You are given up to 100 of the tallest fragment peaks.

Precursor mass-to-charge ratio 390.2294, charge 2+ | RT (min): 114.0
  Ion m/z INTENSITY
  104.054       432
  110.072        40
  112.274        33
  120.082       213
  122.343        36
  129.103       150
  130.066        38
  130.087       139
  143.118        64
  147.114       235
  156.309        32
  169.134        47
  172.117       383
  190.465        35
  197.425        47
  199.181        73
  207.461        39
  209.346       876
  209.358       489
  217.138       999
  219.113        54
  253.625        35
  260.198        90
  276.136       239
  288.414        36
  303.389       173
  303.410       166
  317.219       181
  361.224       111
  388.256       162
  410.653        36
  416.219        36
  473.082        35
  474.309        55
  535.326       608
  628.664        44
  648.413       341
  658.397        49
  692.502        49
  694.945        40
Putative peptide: MIFAGLK, 99%
PTMs: none; Formula: C37H62N8O8S; Monoisotopic mass: 778.4411 Da; Cleavages seen: 6 of 6; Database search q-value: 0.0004
Peak labels: 217.14 -> a2, 535.33 -> y5, 104.05 -> M immonium, 648.41 -> y6, 276.14 -> internal FAG, 147.11 -> y1, 120.08 -> F immonium, 317.22 -> y3, 388.26 -> y4, 129.10 -> y1-H2O, 130.09 -> y1-NH3, 260.20 -> y2, 219.11 -> internal FA

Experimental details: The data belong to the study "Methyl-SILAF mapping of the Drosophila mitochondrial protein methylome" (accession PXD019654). organism=Drosophila melanogaster. Larvae grown on holidic food with light or isotope-labelled serine; total larval proteins reduced, alkylated, trypsin-digested, desalted on C18; LC-MS/MS on Q Exactive HF. Cleaved with trypsin. Fragmentation type: HCD.